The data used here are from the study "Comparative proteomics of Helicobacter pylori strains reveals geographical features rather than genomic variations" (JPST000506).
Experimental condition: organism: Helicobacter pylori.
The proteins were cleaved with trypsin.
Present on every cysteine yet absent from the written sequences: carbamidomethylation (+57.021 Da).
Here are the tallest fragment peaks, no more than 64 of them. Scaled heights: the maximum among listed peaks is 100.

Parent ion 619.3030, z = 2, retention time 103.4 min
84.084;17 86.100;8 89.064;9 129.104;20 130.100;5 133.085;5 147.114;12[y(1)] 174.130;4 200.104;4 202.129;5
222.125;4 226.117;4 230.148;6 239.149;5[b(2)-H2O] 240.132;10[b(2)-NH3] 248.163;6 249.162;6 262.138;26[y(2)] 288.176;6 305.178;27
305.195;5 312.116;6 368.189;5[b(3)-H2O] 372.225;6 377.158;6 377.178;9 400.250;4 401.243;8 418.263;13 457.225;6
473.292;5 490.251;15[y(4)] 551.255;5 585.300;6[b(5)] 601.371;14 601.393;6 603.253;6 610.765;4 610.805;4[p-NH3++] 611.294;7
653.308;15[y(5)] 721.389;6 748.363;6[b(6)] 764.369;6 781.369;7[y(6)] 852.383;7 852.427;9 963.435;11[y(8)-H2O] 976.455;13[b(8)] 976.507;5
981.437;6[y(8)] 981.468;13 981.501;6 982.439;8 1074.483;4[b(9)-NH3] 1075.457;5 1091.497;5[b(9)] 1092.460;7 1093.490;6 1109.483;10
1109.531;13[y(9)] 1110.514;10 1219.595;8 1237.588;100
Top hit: KQEAQYLDDK
Estimated probability: 99%
Runners-up: none
Mods: none
Elemental formula: C53H84N14O20
Precursor error: -5.8 ppm
Cleavages seen: 7 of 9
Measured neutral mass: 1236.591 Da